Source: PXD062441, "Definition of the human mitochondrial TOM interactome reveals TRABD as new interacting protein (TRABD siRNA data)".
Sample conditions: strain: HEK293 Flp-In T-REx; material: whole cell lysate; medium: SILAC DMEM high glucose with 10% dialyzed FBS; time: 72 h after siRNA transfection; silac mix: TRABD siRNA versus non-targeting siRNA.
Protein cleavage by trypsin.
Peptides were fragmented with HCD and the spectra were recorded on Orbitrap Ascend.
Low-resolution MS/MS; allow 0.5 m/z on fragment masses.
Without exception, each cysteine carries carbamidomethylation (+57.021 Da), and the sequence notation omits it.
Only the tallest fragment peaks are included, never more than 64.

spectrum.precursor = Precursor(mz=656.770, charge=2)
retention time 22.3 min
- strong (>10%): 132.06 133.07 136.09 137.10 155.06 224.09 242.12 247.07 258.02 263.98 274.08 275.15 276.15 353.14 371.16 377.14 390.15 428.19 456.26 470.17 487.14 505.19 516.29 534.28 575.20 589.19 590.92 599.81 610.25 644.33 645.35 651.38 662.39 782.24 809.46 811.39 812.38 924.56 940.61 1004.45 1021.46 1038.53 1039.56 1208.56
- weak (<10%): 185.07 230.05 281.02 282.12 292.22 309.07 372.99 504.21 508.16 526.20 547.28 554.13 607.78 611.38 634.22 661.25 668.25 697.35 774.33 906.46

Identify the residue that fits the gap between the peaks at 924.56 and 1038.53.
That is a gap of 113.97, so it matches asparagine (N) (residue mass 114.04).

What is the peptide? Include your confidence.
- NCNDFQYESK(+8.01), probability 0.99

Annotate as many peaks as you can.
136.09 Y immonium
137.10 y1-H2O
155.06 y1
242.12 y2
247.07 a2
258.02 b2-NH3
275.15 b2
371.16 b3-H2O
487.14 b4-NH3
504.21 b4
516.29 y4-H2O
534.28 y4
599.81 y9^2+
634.22 b5-NH3
644.33 y5-H2O
645.35 y5-NH3
651.38 b5
662.39 y5
809.46 y6
906.46 y7-H2O
924.56 y7
1021.46 y8-NH3
1038.53 y8
1039.56 y8 iso1

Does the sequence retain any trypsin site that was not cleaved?
No.

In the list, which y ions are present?
y1, y2, y4, y5, y6, y7, y8 and y9.